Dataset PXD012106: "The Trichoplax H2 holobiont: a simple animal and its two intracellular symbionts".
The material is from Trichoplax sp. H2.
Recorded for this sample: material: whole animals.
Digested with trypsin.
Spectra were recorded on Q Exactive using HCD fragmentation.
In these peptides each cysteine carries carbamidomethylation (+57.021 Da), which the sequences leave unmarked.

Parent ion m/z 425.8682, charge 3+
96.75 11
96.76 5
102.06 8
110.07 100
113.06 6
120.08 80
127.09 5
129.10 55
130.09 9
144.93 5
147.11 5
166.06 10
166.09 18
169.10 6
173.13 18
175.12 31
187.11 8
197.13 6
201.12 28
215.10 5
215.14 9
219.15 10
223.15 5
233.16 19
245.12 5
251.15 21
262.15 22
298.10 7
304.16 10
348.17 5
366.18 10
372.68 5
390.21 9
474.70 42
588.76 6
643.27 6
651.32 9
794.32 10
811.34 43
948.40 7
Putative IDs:
1. VDIHCFNQSR | 0.99
Calculated mass: 1274.5826 Da
Precursor error: +0.1 ppm
Explained intensity: 60%
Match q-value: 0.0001
Precursor neutral mass: 1274.583 Da
Order taken from the database: F6-N7
Annotated peaks: 110.07 -> imm. H, 120.08 -> imm. F, 175.12 -> y(1), 187.11 -> a(2), 215.10 -> b(2), 223.15 -> internal-IH-CO, 245.12 -> y(2)-NH3, 251.15 -> internal-IH, 262.15 -> y(2), 390.21 -> y(3), 474.70 -> y(7)++, 588.76 -> y(9)++, 651.32 -> y(5), 794.32 -> y(6)-NH3, 811.34 -> y(6), 948.40 -> y(7)